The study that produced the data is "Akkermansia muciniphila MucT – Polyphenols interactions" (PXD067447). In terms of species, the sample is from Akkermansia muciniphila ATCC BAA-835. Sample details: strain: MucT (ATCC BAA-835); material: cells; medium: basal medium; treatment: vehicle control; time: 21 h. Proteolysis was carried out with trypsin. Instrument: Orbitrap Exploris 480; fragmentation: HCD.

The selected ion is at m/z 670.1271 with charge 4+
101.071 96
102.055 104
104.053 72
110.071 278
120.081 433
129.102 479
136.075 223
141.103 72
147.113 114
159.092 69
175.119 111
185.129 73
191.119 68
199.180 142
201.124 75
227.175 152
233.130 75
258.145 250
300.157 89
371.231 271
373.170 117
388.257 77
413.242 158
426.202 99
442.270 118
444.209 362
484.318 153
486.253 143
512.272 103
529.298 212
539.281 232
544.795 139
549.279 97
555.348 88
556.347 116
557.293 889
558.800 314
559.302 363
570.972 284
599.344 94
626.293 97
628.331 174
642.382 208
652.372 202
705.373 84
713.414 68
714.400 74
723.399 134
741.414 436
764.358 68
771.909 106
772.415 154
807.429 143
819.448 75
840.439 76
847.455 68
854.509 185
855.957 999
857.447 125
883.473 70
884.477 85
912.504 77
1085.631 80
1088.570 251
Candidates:
1) ILADSGIAIIPADNLDEAAQKAVAAVK, 90%
Modified residues: none; Molecular formula: C118H201N31O39; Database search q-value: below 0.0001; Protein match: Succinate--CoA ligase [ADP-forming] subunit beta (sucC, B2UMH5); Location: 367-393; Neutral mass: 2676.479 Da; Order not shown by the fragments: A3-D4, S5-G6, I7-A8, N14-D16, E17-V23, A24-V26
Ion assignments:
147.113	y(1)+ +K
388.257	y(4)+ +AAV
1085.631	y(11)+
714.400	y(14)++ +NLD
771.909	y(15)++ +D
807.429	y(16)++ +A
855.957	y(17)++ +P
570.972	y(17)+++
912.504	y(18)++ +I
227.175	b(2)+ +IL
413.242	b(4)+ +AD
557.293	b(6)+ +SG
741.414	b(8)+ +IA
854.509	b(9)+ +I
129.102	y(1)-H2O+
371.231	y(4)-NH3+
847.455	y(17)-NH3++
539.281	b(6)-H2O+
652.372	b(7)-H2O+
723.399	b(8)-H2O+
199.180	a(2)+
529.298	a(6)+
185.129	internal-LA
258.145	internal-SGI
300.157	internal-LAD
373.170	internal-DSGI
101.071	immonium Q
102.055	immonium E
772.415	y(15)++ 13C